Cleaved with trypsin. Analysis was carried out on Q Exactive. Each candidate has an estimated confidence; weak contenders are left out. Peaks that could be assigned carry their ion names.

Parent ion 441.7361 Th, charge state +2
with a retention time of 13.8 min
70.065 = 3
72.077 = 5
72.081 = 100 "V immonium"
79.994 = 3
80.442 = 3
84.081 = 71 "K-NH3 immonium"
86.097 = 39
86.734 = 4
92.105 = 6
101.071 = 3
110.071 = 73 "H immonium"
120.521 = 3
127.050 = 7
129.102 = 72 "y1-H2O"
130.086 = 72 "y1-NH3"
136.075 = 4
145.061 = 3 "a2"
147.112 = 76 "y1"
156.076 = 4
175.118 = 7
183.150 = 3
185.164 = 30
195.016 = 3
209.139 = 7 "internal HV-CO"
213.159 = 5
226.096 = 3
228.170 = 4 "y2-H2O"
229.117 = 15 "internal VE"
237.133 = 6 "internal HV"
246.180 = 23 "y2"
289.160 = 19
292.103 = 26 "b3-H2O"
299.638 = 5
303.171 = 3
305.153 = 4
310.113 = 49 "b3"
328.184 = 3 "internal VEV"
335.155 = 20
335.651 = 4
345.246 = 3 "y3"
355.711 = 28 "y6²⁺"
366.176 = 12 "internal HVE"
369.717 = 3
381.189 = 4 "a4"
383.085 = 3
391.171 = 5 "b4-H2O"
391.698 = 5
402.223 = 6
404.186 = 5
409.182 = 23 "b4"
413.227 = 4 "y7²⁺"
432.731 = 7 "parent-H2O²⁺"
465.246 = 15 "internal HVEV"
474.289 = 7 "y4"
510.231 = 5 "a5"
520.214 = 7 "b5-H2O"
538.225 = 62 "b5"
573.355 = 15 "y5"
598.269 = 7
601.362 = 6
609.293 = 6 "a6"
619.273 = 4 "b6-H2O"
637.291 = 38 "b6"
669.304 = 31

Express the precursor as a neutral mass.
881.458 Da [(m/z − 1.00728) × 2].

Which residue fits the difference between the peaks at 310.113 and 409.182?
The gap equals 99.069 and corresponds to valine (V), which has a residue mass of 99.068.

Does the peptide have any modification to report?
None.

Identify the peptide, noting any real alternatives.
GDHVEVVK (confidence 99%)

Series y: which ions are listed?
y1, y2, y3, y4, y5, y6 and y7.

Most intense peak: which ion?
m/z: 72.081 | Ion: V immonium | Description: the immonium ion of valine

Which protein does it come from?
Heavy metal-binding protein HIP (P83425), residues 183 to 190; number of other genes with the same peptide: 3.